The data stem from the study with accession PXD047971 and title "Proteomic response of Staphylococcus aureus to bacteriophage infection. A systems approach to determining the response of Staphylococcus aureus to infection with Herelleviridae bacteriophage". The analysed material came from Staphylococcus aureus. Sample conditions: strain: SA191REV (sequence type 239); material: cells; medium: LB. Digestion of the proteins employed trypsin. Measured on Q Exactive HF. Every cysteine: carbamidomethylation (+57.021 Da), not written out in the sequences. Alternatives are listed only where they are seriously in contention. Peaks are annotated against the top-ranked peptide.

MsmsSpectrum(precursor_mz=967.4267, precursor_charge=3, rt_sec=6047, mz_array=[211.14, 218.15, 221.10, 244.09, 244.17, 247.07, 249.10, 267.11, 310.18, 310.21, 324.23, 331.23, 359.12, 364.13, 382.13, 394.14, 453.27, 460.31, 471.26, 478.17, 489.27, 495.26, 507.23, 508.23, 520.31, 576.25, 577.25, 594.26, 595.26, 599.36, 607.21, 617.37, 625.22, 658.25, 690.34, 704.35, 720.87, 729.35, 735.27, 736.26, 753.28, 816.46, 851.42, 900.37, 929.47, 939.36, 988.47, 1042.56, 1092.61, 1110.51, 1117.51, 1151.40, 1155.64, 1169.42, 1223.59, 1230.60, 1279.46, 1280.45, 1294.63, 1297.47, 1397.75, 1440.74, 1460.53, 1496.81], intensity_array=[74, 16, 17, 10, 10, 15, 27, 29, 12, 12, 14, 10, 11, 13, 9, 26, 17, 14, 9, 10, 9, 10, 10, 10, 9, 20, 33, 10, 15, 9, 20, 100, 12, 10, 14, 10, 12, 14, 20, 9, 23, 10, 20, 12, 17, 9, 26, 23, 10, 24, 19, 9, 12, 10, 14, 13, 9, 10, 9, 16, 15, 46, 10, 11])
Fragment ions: y2 at 218.15, y3 at 331.23, y6 at 704.35, y7 at 851.42, y8 at 988.47, y9 at 1117.51, y10 at 1230.60, y12 at 1440.74, y12^2 at 720.87, b2 at 267.11, b3 at 382.13, b5 at 625.22, b6 at 753.28, b7 at 939.36, b9 at 1169.42, b10 at 1297.47, b11 at 1460.53, b2-18 at 249.10, b3-18 at 364.13, b4-18 at 478.17, b5-18 at 607.21, b6-18 at 735.27, b9-18 at 1151.40, b10-18 at 1279.46, b10-17 at 1280.45, PLL internal at 324.23, DNE internal at 359.12, PLLE internal at 453.27
Leading candidate: EHDNEQWDDQYPLLEHFEEDIAK
Match probability: 0.99
Other contenders: none
Mods: none
Share of listed intensity explained: 41%
Bonds covered: 15 of 22
Measured neutral mass: 2899.258 Da
Stretches of unproven order: E1-H2, N4-E5, P12-L13, E18-D20, A22-K23